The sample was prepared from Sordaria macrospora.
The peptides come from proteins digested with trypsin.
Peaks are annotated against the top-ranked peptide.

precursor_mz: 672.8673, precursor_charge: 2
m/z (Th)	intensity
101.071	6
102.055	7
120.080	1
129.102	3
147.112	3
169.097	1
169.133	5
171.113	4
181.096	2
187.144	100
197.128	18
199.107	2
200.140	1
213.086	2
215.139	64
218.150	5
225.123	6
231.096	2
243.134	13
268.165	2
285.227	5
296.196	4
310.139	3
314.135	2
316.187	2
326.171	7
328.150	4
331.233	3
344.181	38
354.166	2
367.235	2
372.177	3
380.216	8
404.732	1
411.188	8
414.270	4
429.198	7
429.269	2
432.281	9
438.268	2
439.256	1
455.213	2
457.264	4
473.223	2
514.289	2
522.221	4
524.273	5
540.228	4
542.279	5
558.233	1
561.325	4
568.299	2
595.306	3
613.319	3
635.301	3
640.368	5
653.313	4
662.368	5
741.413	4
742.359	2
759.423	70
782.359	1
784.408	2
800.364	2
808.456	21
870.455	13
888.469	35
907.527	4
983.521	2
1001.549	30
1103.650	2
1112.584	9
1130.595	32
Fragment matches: E immonium at 102.055; F immonium at 120.080; y1-H2O at 129.102; y1 at 147.112; a2 at 187.144; b2-H2O at 197.128; y2-H2O at 200.140; int. TE-H2O at 213.086; b2 at 215.139; y2 at 218.150; int. TE at 231.096; a3 at 316.187; b3-H2O at 326.171; y3 at 331.233; b3 at 344.181; b4-H2O at 455.213; b4 at 473.223; int. THRF at 542.279; y8 at 1001.549; y9-H2O at 1112.584; y9 at 1130.595
Top candidate: LTEETHRFLAK
Certainty: 99%
Mods: none
Calculated mass: 1343.7197 Da
Cleavages seen: 6 of 10
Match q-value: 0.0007
Protein match: Uncharacterized protein (SMACR_07801, A0A8S8ZNI3)
Taxon: Sordaria macrospora
Neutral mass: 1343.720 Da
Looks chimeric with: AVAPVVPAPEPVAK (2+, m/z 672.90): b2 at 171.113; y4 at 414.270; b5 at 438.268; y6 at 640.368; y8 at 808.456; y9 at 907.527; y11 at 1103.650